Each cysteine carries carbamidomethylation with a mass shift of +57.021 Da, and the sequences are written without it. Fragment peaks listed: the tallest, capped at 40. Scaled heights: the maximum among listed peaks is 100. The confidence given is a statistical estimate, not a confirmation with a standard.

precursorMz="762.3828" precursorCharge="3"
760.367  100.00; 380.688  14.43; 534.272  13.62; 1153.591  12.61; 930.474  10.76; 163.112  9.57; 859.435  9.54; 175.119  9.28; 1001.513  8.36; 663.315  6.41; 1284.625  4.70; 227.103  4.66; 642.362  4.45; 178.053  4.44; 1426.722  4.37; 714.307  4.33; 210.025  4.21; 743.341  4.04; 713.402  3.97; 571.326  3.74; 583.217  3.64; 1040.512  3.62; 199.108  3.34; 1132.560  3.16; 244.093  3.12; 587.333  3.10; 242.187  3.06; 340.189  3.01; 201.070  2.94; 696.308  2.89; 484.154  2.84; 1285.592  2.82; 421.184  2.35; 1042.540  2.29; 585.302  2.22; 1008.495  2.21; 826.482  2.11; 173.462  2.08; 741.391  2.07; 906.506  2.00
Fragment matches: no assignments
Candidate: none found
Measured neutral mass: 2284.127 Da

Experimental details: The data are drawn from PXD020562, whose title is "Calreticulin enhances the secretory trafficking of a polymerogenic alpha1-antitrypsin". Sample source (organism): Homo sapiens. Sample details: strain: Huh7.5; material: hepatoma cells; treatment: transfected with eYFP-ATZ; extract: GFP-Trap pull-down of eYFP-ATZ. Proteins were subjected to digestion with trypsin. Fragmentation mode: HCD.